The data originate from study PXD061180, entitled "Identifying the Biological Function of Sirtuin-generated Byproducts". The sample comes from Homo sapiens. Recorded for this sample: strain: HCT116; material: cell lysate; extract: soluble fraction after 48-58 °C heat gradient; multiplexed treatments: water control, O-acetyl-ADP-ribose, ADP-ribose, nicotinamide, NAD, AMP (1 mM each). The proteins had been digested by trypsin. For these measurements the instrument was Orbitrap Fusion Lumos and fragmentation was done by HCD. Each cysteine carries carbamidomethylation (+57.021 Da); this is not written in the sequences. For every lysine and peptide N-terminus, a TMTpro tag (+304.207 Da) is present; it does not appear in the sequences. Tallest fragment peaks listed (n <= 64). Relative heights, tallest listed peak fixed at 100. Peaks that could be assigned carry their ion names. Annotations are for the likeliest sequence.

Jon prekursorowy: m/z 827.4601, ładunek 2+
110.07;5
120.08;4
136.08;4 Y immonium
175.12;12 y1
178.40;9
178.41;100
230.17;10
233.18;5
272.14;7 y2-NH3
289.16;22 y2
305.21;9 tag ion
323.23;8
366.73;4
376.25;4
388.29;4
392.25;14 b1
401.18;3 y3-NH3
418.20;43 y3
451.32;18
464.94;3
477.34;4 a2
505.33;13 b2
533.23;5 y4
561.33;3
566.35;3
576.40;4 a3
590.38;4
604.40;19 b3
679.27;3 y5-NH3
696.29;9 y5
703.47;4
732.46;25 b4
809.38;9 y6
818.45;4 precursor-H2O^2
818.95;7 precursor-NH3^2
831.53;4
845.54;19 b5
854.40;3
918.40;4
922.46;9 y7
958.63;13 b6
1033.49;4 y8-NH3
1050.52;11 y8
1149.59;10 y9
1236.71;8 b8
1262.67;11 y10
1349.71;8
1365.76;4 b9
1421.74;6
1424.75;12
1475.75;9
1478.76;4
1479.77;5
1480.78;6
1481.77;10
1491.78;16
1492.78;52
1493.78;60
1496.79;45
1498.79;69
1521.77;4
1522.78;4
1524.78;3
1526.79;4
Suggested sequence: SLVQIIYDENR [more likely than not, 65%] or SIVQIIYDENR [less likely, 30%]
Observed mass: 1652.906 Da